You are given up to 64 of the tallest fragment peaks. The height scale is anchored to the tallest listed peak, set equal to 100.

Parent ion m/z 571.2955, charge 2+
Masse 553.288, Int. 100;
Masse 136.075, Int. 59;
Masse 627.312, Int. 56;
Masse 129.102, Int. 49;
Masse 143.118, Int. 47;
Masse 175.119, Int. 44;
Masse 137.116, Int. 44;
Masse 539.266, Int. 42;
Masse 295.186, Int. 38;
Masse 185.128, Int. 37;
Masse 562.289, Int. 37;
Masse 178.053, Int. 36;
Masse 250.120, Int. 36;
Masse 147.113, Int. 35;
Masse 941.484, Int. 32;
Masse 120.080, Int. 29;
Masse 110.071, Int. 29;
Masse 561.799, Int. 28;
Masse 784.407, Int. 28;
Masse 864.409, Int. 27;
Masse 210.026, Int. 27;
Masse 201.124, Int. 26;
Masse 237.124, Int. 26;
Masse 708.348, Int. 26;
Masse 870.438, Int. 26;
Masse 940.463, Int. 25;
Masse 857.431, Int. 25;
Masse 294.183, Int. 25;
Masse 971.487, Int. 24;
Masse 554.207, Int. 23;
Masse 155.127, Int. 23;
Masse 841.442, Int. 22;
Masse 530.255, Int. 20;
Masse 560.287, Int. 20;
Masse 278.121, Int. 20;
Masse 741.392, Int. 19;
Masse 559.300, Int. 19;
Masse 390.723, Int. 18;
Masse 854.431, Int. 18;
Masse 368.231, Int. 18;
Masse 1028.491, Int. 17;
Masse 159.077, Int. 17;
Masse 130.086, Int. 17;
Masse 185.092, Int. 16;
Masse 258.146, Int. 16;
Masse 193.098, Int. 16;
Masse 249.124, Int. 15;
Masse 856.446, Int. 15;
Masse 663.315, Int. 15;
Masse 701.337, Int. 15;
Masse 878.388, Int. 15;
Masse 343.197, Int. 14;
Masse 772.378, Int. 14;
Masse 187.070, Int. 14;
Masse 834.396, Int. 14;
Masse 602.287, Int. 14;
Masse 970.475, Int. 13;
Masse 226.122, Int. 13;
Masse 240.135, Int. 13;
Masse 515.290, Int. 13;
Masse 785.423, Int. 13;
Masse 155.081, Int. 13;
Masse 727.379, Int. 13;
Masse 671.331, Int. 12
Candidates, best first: {"LSSNLGGPGSSR[+10.0083]": "confident, 99%"}
PTMs: a heavy SILAC label on R12; Formula: C39[13C]6H78N12[15N]4O18; Error: +0.2 ppm; Bonds covered: 6 of 11; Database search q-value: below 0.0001; Species: Homo sapiens; Measured neutral mass: 1140.576 Da; Residues whose order the peaks leave open: N4-L5, G6-S10
Matched peaks:
m/z 185.128: y1
m/z 201.124: b2
m/z 515.290: b5
m/z 562.289: precursor-H2O(2+)
m/z 627.312: y7
m/z 854.431: y9
m/z 870.438: b10
m/z 941.484: y10
m/z 1028.491: y11

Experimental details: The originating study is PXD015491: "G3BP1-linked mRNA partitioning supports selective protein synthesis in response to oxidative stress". Sample source (organism): Homo sapiens. Recorded for this sample: strain: PC-3; material: cells; extract: streptavidin pull-down of APEX-biotinylated proteins; silac mix: light empty-vector APEX control and heavy APEX-G3BP1. Proteins were subjected to digestion with trypsin. Note that the data were acquired on Orbitrap Fusion Lumos with HCD fragmentation.